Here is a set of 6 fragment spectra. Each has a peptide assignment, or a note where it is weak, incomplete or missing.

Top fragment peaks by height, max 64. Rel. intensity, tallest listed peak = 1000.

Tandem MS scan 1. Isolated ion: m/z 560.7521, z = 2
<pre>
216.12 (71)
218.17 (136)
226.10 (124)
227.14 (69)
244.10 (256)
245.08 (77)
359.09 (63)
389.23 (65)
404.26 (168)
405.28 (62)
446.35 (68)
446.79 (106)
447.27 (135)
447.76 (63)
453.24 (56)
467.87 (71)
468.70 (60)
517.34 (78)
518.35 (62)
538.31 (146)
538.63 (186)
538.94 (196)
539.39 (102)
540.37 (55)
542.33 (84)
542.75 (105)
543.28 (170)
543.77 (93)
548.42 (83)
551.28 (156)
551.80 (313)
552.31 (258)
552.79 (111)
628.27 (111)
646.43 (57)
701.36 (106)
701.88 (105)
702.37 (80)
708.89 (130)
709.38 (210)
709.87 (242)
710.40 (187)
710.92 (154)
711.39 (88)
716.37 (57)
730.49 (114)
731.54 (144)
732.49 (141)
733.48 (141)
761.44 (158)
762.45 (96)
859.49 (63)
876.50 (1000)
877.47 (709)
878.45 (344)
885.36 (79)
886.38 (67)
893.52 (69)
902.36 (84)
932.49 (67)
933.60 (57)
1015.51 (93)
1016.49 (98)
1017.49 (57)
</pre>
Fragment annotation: 218.17 = y2, 404.26 = y3, 517.34 = y4, 646.43 = y5, 761.44 = y6, 876.50 = y7, 244.10 = b2, 359.09 = b3, 716.37 = b6, 902.36 = b7, 859.49 = y7-NH3, 226.10 = b2-H2O, 885.36 = b7-NH3, 216.12 = a2, 551.28 = p-H2O²⁺, 405.28 = y3 M+1, 762.45 = y6 M+1, 877.47 = y7 M+1
Top candidate: NEDDELWAK selected as M+1, 99%

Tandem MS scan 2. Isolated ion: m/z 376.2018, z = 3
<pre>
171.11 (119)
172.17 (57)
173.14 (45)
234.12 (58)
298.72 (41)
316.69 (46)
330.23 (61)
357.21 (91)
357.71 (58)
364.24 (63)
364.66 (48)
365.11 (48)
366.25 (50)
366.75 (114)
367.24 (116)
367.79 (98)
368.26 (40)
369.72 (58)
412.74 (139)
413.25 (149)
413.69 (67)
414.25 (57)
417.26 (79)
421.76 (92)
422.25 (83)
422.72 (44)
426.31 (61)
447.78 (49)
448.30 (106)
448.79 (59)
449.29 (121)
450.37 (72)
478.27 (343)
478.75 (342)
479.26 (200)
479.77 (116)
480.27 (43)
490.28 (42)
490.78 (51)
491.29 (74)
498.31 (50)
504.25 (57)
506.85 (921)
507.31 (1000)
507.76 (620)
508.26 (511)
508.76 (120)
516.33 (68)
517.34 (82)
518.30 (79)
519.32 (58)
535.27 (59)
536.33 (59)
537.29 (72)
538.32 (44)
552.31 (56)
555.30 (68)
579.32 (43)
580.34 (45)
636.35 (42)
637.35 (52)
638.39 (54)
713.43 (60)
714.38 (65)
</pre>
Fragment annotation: 426.31 = y4, 555.30 = y5, 713.43 = y7, 357.21 = y7²⁺, 421.76 = y8²⁺, 478.27 = y9²⁺, 506.85 = y10²⁺, 171.11 = b2, 413.25 = b4, 412.74 = y8-H2O²⁺
Top candidate: IGIESAEAHAK selected as M+1, 99%

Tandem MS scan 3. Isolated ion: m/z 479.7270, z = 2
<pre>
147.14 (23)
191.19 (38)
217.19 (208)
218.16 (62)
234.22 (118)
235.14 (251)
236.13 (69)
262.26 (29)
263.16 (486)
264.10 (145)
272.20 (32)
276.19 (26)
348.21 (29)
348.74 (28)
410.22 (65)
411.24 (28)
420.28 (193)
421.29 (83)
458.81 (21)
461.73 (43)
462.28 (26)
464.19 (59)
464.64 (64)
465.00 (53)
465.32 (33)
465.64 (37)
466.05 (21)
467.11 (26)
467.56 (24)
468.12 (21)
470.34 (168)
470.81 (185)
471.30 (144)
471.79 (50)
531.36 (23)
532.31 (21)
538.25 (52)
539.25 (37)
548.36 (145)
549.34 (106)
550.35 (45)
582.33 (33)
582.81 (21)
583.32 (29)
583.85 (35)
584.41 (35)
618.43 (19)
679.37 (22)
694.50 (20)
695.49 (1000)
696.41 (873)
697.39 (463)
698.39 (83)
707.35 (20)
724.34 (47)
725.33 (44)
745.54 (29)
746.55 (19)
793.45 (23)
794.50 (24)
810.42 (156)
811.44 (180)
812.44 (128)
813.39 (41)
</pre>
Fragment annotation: 147.14 = y1, 234.22 = y2, 420.28 = y3, 548.36 = y4, 695.49 = y5, 810.42 = y6, 263.16 = b2, 410.22 = b3, 538.25 = b4, 724.34 = b5, 811.44 = b6, 217.19 = y2-NH3, 531.36 = y4-NH3, 707.35 = b5-NH3, 235.14 = a2, 470.34 = p-H2O²⁺
Top candidate: FDFQWSK selected as M+1, 99%

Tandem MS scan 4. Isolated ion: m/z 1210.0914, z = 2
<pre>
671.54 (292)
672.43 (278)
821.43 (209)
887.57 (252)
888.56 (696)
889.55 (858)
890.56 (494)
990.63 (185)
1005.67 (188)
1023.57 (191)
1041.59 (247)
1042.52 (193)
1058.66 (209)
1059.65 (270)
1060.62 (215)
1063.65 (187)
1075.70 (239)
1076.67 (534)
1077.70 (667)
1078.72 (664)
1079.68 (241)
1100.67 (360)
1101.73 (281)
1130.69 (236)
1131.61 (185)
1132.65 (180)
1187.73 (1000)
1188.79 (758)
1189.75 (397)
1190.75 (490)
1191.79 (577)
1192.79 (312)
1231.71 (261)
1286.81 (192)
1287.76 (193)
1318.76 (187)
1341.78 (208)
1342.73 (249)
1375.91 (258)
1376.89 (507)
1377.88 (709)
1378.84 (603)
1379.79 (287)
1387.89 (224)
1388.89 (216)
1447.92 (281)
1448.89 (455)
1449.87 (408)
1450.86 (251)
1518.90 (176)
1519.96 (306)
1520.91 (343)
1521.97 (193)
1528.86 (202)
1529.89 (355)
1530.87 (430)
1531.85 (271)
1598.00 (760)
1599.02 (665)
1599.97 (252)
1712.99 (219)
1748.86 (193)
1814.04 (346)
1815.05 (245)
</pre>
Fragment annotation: 1100.67 = y10, 1187.73 = y11, 1286.81 = y12, 1387.89 = y13, 1598.00 = y15, 1712.99 = y16, 1814.04 = y17, 821.43 = b8, 1231.71 = b12, 1318.76 = b13, 1101.73 = y10 M+1, 1188.79 = y11 M+1, 1287.76 = y12 M+1, 1388.89 = y13 M+1, 1599.02 = y15 M+1, 1815.05 = y17 M+1
Top candidate: SESGMITDPLTVSPEVTLADLDK selected as M+1, 85%; alternatively anything else, 15%

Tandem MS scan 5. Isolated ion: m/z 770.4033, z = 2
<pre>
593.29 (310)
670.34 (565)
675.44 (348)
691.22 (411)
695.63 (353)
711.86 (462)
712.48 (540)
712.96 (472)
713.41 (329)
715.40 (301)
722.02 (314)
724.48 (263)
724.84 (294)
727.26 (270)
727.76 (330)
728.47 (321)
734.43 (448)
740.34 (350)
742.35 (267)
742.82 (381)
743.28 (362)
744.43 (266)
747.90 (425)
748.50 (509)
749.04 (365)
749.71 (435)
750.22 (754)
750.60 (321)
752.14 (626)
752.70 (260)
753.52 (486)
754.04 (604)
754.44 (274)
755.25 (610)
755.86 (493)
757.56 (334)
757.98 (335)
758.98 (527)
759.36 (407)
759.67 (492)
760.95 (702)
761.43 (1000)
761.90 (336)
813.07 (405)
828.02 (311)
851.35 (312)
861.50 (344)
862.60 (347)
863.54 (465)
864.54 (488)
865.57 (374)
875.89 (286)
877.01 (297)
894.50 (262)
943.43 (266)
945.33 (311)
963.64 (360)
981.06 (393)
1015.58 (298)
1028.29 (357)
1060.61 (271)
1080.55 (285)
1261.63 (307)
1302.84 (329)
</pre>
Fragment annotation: none made
Top candidate: unknown

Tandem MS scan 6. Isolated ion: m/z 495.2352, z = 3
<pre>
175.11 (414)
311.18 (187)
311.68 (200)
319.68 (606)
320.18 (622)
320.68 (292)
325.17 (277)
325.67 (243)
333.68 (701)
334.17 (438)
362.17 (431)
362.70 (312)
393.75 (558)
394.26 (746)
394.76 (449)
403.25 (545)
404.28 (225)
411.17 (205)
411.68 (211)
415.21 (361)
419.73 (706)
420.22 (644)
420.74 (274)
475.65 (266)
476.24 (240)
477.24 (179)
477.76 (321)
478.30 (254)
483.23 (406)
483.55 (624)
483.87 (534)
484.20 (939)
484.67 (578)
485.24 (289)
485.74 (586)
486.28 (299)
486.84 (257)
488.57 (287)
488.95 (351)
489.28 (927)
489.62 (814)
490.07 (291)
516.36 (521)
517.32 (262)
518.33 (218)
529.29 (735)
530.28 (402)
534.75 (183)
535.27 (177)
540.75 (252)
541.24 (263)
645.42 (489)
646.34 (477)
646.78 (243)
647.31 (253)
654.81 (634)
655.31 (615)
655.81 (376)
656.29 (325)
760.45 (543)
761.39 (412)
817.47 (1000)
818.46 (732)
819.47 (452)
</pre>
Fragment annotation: 175.11 = y1, 403.25 = y3, 516.36 = y4, 645.42 = y5, 760.45 = y6, 817.47 = y7, 477.76 = y8²⁺, 534.75 = y9²⁺, 415.21 = b3, 529.29 = b4, 333.68 = b5²⁺, 362.17 = b6²⁺, 419.73 = b7²⁺, 484.20 = b8²⁺, 540.75 = b9²⁺, 654.81 = b11²⁺, 489.28 = p-H2O³⁺
Top candidate: REENHGDELLDR selected as M+1, 99%

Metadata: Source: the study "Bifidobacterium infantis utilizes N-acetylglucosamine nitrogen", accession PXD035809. The study's record names Bifidobacterium longum subsp. infantis and Bifidobacterium longum subsp. infantis ATCC 15697 = JCM 1222 = DSM 20088. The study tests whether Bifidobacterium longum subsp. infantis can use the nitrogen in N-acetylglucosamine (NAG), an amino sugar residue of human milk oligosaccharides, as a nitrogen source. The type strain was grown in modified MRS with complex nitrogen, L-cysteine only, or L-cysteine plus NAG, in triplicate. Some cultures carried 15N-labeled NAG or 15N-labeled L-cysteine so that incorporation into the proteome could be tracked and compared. Sample conditions: strain: ATCC 15697 (UMA 272); material: cells; medium: modified MRS with L-cysteine 0.03% and N-acetylglucosamine 2%; treatment: 15N-labeled N-acetylglucosamine; time: mid-exponential phase. Peptides were produced with trypsin as the protease. Mass spectrometer: Orbitrap Fusion. Fragment tolerance: 0.5 m/z.